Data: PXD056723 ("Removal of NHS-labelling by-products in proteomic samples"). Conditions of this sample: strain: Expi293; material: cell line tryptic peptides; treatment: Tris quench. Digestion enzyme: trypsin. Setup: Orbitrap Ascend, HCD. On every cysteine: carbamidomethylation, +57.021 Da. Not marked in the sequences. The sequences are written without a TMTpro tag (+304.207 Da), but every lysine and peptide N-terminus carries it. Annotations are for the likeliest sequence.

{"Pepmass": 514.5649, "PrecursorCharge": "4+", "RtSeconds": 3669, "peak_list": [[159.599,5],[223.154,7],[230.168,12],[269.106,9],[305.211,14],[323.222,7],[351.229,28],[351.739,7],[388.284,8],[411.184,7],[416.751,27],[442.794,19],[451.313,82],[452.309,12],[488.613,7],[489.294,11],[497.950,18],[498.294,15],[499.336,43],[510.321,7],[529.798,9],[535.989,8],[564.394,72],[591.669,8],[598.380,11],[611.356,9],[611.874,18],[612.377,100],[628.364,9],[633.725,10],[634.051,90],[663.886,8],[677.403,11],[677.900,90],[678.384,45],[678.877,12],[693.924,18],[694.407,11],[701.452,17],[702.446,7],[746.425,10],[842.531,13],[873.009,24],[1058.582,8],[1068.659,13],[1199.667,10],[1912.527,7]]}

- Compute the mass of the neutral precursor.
  Neutral mass = 4 × (m/z − 1.00728) = 2054.230 Da.

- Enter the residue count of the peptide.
  9 residues.

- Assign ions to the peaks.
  {"451.313": "y1+", "564.394": "y2+", "701.452": "y3+", "351.229": "y3++", "416.751": "y4++", "1058.582": "y6+", "529.798": "y6++", "442.794": "b2++", "499.336": "b3++", "612.377": "b5++", "677.900": "b6++", "746.425": "b7++", "497.950": "b7+++", "305.211": "intact tag"}

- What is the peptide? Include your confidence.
  - FKIPEMHLK [secure]

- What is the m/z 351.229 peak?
  The peak at m/z 351.229 comes from y3++, that is, the last 3 residues (HLK), charge 2+.

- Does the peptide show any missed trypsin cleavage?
  The enzyme failed to cut after K2, giving a count of 1.